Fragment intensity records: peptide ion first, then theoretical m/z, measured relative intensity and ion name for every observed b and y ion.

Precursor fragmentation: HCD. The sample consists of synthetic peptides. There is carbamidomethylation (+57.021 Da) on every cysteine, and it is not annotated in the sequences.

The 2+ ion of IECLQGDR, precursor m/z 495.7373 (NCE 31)
175.119 22 y1
243.134 35 b2
290.146 1 y2
294.659 1 y5^2
347.167 28 y3
374.674 7 y6^2
403.165 13 b3
439.195 1 y7^2
475.226 32 y4
516.249 1 b4
588.310 29 y5
644.307 1 b5
748.341 100 y6
877.383 43 y7

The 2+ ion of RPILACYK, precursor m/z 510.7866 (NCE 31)
147.113 100 y1
276.187 3 b5^2
310.176 30 y2
356.202 3 b6^2
367.245 4 b3
384.210 9 y6^2
432.736 4 y7^2
470.207 23 y3
480.329 9 b4
541.244 9 y4
551.366 18 b5
654.328 8 y5
711.397 25 b6
767.412 4 y6
864.465 14 y7
874.460 31 b7

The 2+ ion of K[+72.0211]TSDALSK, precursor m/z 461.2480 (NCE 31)
147.113 100 y1
234.145 51 y2
267.150 2 y5^2
302.171 21 b2
347.229 24 y3
388.195 3 b7^2
418.266 17 y4
504.230 6 b4
533.293 5 y5
575.267 16 b5
620.325 85 y6
688.351 3 b6
721.373 74 y7
775.383 1 b7

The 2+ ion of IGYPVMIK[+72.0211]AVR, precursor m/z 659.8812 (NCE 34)
171.113 11 b2
175.119 15 y1
274.187 3 y2
334.176 4 b3
345.224 6 y3
395.236 1 y6^2
431.229 1 b4
444.770 1 y7^2
493.297 22 y8^2
530.297 2 b5
545.341 17 y4
574.828 2 y9^2
658.425 22 y5
789.465 74 y6
888.534 31 y7
985.586 100 y8
1148.650 3 y9
1205.671 16 y10

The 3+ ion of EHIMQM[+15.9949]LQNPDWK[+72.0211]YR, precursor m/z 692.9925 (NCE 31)
175.119 55 y1
267.109 30 b2
320.150 21 b5^2
338.182 13 y2
380.193 30 b3
393.667 36 b6^2
450.209 90 b7^2
468.732 38 y6^2
511.233 6 b4
514.239 2 b8^2
525.754 2 y7^2
538.298 21 y3
571.260 2 b9^2
619.786 1 b10^2
639.292 45 b5
677.300 3 b11^2
724.378 59 y4
786.327 50 b6
839.405 25 y5
849.392 3 y12^2
870.398 1 b13^2
899.411 19 b7
936.457 100 y6
1027.470 15 b8
1050.500 48 y7
1141.513 5 b9
1178.559 7 y8
1438.678 2 y10

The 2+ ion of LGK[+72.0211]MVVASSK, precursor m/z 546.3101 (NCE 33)
147.113 9 y1
171.113 12 b2
234.145 14 y2
321.177 30 y3
371.229 71 b3
392.214 40 y4
461.257 18 y8^2
489.768 2 y9^2
491.282 44 y5
502.269 7 b4
590.351 62 y6
601.338 6 b5
700.406 4 b6
721.391 100 y7
771.443 1 b7
921.507 22 y8
978.529 70 y9

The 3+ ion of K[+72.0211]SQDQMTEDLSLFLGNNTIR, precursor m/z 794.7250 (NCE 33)
175.119 100 y1
288.155 3 b2
288.203 10 y2
389.251 4 y3
446.197 4 b7^2
503.294 3 y4
531.241 5 b4
568.232 3 b9^2
617.337 10 y5
659.299 16 b5
674.358 70 y6
787.442 39 y7
790.340 10 b6
891.388 3 b7
934.510 57 y8
1020.430 3 b8
1047.595 9 y9
1091.526 3 y19^2
1134.627 15 y10
1135.457 18 b9

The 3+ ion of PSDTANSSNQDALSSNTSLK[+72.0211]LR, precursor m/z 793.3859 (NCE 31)
175.119 100 y1
185.092 20 b2
288.203 24 y2
300.119 23 b3
401.167 20 b4
472.204 26 b5
488.319 33 y3
539.299 27 y9^2
586.247 64 b6
595.841 1 y10^2
601.403 27 y4
631.359 2 y11^2
673.279 16 b7
688.435 42 y5
760.311 8 b8
789.483 60 y6
903.526 21 y7
990.558 69 y8
1002.412 7 b10
1077.590 67 y9
1117.439 29 b11
1188.476 29 b12
1190.674 14 y10
1261.711 4 y11
1301.560 1 b13
1376.738 4 y12
1890.831 1 b19